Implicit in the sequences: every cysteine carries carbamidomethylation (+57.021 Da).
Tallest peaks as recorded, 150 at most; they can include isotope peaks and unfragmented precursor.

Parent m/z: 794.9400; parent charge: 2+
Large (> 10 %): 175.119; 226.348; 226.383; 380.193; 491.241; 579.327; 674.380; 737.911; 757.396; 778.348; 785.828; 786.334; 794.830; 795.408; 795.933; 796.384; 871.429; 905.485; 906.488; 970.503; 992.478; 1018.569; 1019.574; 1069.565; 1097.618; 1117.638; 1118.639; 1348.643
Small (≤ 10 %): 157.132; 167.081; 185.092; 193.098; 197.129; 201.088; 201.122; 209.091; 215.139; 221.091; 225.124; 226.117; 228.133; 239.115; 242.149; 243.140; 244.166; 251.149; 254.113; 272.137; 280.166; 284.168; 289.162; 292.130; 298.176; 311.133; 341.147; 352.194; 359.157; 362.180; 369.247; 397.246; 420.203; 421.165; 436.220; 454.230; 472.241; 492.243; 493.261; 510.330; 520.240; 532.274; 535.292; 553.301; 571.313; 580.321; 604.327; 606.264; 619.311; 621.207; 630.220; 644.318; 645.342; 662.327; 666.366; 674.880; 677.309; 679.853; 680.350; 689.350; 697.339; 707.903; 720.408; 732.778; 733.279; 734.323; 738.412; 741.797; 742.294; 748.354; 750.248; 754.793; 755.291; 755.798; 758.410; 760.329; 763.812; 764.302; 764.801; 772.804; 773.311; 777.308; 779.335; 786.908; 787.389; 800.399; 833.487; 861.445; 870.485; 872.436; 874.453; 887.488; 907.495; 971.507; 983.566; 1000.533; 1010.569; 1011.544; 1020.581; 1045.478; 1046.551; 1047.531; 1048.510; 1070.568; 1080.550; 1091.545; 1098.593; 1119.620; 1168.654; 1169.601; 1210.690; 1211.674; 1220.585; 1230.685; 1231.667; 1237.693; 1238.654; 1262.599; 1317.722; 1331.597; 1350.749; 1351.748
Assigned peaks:
244.166	y2
579.327	y5
905.485	y8
1018.569	y9
1117.638	y10
707.903	y13 2+
359.157	b4
472.241	b5
571.313	b6
254.113	b3-H2O
341.147	b4-H2O
454.230	b5-H2O
553.301	b6-H2O
280.166	int PSL-H2O
298.176	int PSL
397.246	int PSLV
510.330	int PSLVL
662.327	int PTQPHT
906.488	y8 13C
907.495	y8 13C2
1019.574	y9 13C
1020.581	y9 13C2
1118.639	y10 13C
Assignment: SSPSLVLPTQPHTPK, 0.99
Molecular formula: C71H117N19O22
Calculated monoisotopic mass: 1587.8621 Da
Share of listed intensity explained: 22%
Backbone bonds with an ion: 7 of 14
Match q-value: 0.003
Species: Homo sapiens
Precursor neutral mass: 1587.865 Da

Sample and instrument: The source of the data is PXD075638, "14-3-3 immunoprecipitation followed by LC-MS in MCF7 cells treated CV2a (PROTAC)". Origin (species): Homo sapiens. Recorded for this sample: strain: MCF7; material: cells; extract: pan-14-3-3 immunoprecipitation. Proteins were subjected to digestion with trypsin. Acquired on Orbitrap Exploris 480 with HCD.